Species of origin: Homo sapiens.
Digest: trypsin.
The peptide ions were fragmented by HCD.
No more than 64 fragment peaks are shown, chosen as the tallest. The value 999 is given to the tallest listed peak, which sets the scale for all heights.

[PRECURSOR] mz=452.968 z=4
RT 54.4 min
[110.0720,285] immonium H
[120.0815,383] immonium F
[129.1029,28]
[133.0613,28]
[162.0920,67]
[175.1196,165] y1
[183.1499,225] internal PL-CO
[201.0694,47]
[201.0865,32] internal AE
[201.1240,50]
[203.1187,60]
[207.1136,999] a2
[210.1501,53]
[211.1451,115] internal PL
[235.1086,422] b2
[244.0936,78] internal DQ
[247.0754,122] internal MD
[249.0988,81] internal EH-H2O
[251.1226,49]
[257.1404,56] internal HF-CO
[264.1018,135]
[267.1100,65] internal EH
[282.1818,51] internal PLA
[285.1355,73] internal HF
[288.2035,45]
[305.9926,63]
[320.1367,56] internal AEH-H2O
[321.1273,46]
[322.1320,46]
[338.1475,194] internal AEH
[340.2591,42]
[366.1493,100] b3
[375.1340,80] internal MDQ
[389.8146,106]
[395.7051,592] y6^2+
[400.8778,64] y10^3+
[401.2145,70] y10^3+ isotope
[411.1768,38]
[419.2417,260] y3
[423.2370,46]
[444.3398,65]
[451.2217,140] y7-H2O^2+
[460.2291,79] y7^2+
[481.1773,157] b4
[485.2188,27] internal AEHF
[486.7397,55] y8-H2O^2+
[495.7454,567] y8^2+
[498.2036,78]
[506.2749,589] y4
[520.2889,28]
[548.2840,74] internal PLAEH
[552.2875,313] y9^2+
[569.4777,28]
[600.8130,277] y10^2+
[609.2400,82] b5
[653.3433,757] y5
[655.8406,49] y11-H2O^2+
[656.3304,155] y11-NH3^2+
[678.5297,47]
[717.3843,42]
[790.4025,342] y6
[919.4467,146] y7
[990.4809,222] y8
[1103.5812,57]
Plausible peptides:
  SFMDQPLAEHFSPFR [high, 99%]
PTMs: none | Chemical formula: C83H117N21O23S | Calculated mass: 1807.8352 Da | Bonds covered: 12 of 14 | Species: Homo sapiens | Residues whose order the peaks leave open: S1-F2, P13-F14